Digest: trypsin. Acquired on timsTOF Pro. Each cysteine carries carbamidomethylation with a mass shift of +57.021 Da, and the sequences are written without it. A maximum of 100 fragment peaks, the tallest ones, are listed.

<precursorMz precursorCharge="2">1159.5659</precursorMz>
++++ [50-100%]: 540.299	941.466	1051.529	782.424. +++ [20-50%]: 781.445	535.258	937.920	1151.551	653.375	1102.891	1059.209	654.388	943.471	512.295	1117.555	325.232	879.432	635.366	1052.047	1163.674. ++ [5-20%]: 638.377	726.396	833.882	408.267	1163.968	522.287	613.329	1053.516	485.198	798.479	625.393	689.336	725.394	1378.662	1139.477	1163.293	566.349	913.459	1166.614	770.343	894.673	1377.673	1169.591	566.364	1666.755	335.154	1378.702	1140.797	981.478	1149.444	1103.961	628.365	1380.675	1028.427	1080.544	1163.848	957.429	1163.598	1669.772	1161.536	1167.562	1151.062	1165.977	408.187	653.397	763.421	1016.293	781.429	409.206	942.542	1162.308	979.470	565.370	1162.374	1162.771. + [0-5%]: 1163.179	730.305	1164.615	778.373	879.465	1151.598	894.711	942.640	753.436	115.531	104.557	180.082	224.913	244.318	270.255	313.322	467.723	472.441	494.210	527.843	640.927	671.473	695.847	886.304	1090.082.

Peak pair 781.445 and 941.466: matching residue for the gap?
The gap comes to 160.021. The residue that fits is cysteine (C) with carbamidomethylation, residue mass 160.031.

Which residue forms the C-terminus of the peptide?
Arginine, R.

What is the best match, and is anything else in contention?
SEPLLLQCPEATTTELSLCR
Confidence: very high
Other candidates: none close

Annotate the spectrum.
y(2)+ 335.154
y(4)+ 535.258
y(8)+ 979.470
y(9)+ 1080.544
y(10)+ 1151.551
y(12)+ 1377.673
y(12)++ 689.336
y(18)++ 1051.529
b(5)+ 540.299
b(6)+ 653.397
b(7)+ 781.445
b(8)+ 941.466
b(10)+ 1167.562
b(4)-H2O+ 409.206
b(5)-H2O+ 522.287
b(6)-H2O+ 635.366
b(7)-H2O+ 763.421
a(6)+ 625.393
precursor-NH3++ 1151.062
PLLLQ internal 565.370
PLLLQC internal 725.394

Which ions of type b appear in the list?
b5, b6, b7, b8 and b10.

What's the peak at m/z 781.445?
m/z 781.445 represents b(7)+, namely the first 7 residues (SEPLLLQ), charge 1+.

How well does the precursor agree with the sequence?
Using the theoretical m/z of 1159.5720, one obtains an error of -5.2 ppm.

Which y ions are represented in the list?
y2, y4, y8, y9, y10, y12 and y18.